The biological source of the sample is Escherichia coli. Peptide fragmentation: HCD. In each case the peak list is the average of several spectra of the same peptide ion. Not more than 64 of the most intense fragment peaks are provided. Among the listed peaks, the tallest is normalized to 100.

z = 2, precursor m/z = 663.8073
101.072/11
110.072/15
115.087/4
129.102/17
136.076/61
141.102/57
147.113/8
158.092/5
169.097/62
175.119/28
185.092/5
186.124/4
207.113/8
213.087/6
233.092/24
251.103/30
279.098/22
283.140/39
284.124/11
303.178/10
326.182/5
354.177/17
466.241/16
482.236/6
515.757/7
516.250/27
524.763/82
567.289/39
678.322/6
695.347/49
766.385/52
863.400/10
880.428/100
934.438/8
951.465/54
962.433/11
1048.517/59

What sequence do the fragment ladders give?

The neutral mass of the precursor (m/z 663.8073, 2+) is 1325.600 Da.

y ladder, read from the C-terminal end, beginning with water plus a proton (19.018):
y1 175.119: +156.101 = R
y2 303.178: +128.059 = Q
y3 466.241: +163.063 = Y
y4 567.289: +101.048 = T
y5 695.347: +128.058 = Q
y6 766.385: +71.038 = A
y7 880.428: +114.043 = N
y8 951.465: +71.037 = A
y9 1048.517: +97.052 = P
Delta mass, final y ion to intact peptide (MH+): 278.09 = perhaps D + Y, or F + M, or M + M(+15.99) (order unknown)

These singly charged ions give only part of the sequence: {278.09}PANAQTYQR.

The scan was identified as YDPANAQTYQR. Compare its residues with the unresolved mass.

278.09 Da is YD, whose residues add up to 278.090.
The whole peptide comes to 1325.600 Da, against 1325.600 measured.

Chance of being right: 0.99
Marked peaks: y1 175.119, y2 303.178, y3 466.241, y4 567.289, y5 695.347, y6 766.385, y7 880.428, y8 951.465, y9 1048.517, y9++ 524.763, b2 279.098, y1-NH3 158.092, y5-NH3 678.322, y7-NH3 863.400, y8-NH3 934.438, y9-H2O++ 515.757, y9-NH3++ 516.250, a2 251.103, int PA-CO 141.102, int PA 169.097, int DP-CO 185.092, int DP 213.087, int PAN 283.140, int DPA 284.124, int PANA 354.177, int PANAQ 482.236, Q immonium 101.072, Y immonium 136.076